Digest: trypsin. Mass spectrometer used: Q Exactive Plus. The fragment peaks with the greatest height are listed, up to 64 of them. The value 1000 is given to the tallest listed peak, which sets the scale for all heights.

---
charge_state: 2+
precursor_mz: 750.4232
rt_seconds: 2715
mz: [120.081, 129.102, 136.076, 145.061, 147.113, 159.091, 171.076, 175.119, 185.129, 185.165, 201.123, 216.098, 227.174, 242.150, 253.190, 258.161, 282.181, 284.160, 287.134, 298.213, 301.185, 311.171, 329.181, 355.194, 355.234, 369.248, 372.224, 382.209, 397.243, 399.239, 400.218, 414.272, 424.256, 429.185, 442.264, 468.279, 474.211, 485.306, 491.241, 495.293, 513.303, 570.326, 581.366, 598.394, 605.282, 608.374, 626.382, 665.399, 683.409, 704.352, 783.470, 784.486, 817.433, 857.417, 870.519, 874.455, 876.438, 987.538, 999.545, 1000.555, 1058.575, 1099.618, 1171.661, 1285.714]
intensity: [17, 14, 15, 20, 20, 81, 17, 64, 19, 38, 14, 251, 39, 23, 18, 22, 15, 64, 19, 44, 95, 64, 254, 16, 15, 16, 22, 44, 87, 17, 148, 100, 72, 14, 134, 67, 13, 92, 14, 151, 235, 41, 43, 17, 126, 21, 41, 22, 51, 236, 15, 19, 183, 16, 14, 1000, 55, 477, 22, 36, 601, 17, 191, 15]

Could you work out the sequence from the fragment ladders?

Neutral precursor mass: 1498.832 Da, from m/z 750.4232 at charge 2+.

From a start of water plus a proton (19.018), the y ions read from the C-terminal end:
y1 175.119: +156.101 = R
y? 491.241: +316.122 = a gap, perhaps C(+57.02) + R
y? 605.282: +114.041 = N
y? 704.352: +99.070 = V
y? 817.433: +113.081 = L/I
y? 874.455: +57.022 = G
y? 987.538: +113.083 = L/I
y? 1058.575: +71.037 = A
y? 1171.661: +113.086 = L/I
From the last y ion to the intact peptide (MH+): 328.18 = a gap (residues unknown)

b series, read from the N-terminus, beginning at a proton (1.007):
b2 145.061: +144.054 = a gap, perhaps G + S
b3 216.098: +71.037 = A
b4 329.181: +113.083 = L/I
b5 442.264: +113.083 = L/I
b6 513.303: +71.039 = A
b7 626.382: +113.079 = L/I
b8 683.409: +57.027 = G

So far the sequence reads [144.054 Da]ALLALGLVN[316.122 Da]R, with masses in place of the unread parts. Any L could be I.

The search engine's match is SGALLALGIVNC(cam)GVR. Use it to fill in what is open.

144.054: SG, 144.053 by calculation
316.122: C(cam)GV, 316.121 by calculation
Its calculated mass is 1498.829 Da, and the precursor gives 1498.832.

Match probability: 0.99
Peaks accounted for: 874.455: y8 | 1058.575: y10 | 987.538: y9 | 329.181: b4 | 216.098: b3 | 704.352: y6 | 513.303: b6 | 1171.661: y11 | 817.433: y7 | 495.293: b6-H2O | 442.264: b5 | 605.282: y5 | 414.272: a5 | 301.185: a4 | 485.306: a6 | 424.256: b5-H2O | 175.119: y1 | 311.171: b4-H2O | 683.409: b8 | 298.213: int ALL | 626.382: b7 | 227.174: int LL | 242.150: int GAL | 665.399: b8-H2O | 608.374: b7-H2O | 145.061: b2 | 185.129: int AL | 598.394: a7 | 369.248: int ALLA | 355.234: int GALL | 491.241: y4 | 474.211: y4-NH3